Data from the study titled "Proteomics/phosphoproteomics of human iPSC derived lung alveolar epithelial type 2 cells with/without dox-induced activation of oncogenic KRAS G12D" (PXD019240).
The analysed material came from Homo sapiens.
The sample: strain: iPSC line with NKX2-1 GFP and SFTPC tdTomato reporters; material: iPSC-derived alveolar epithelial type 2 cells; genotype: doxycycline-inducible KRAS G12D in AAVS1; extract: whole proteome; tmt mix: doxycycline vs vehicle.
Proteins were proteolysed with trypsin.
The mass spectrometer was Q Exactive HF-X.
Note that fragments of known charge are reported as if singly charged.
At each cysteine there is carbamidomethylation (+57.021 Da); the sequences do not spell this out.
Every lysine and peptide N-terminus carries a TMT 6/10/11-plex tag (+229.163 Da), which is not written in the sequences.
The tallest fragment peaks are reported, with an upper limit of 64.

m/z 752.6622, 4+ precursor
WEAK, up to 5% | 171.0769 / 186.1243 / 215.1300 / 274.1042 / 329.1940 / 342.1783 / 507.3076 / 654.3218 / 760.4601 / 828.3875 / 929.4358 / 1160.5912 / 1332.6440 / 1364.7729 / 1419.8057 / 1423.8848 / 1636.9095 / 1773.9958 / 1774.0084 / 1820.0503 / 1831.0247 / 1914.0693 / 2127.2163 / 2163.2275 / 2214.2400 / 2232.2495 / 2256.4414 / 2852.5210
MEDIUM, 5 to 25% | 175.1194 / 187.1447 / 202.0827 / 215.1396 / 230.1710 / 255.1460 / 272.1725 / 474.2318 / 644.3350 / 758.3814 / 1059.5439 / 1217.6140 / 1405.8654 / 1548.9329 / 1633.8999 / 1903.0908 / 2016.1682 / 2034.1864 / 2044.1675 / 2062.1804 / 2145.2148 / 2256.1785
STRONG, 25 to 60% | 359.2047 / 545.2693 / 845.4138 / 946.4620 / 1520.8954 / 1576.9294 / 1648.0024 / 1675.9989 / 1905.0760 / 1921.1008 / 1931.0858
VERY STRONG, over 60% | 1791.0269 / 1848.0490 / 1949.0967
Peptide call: SSKKGTENGVN[+0.9840]GTLTSNVADSPR
Chance of being right: 99%
Not ruled out: nothing close
Chemical formula: C117[13C]12H218N33[15N]3O45 | Theoretical neutral mass: 3006.6190 Da | Intensity explained: 84% | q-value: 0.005 | Protein's organism: Homo sapiens | Neutral mass: 3006.620 Da | Stretches of unproven order: S1-E7
Peak assignments: 175.1194 [y1]; 187.1447 [internal TL-CO]; 202.0827 [internal SN]; 215.1396 [internal TL]; 230.1710 [tag ion]; 255.1460 [y2-NH3]; 272.1725 [y2]; 274.1042 [internal N[+0.9840]GT]; 342.1783 [y3-NH3]; 359.2047 [y3]; 474.2318 [y4]; 507.3076 [b8+++]; 545.2693 [y5]; 644.3350 [y6]; 758.3814 [y7]; 760.4601 [b8++]; 828.3875 [y8-NH3]; 845.4138 [y8]; 929.4358 [y9-NH3]; 946.4620 [y9]; 1059.5439 [y10]; 1160.5912 [y11]; 1217.6140 [y12]; 1332.6440 [y13]; 1405.8654 [b7]; 1548.9329 [a9]; 1576.9294 [b9]; 1648.0024 [a10]; 1675.9989 [b10]; 1773.9958 [b11-NH3]; 1791.0269 [b11]; 1820.0503 [a12]; 1831.0247 [b12-NH3]; 1848.0490 [b12]; 1921.1008 [a13]; 1931.0858 [b13-H2O]; 1949.0967 [b13]; 2034.1864 [a14]; 2044.1675 [b14-H2O]; 2062.1804 [b14]; 2145.2148 [b15-H2O]; 2163.2275 [b15]; 2232.2495 [b16-H2O]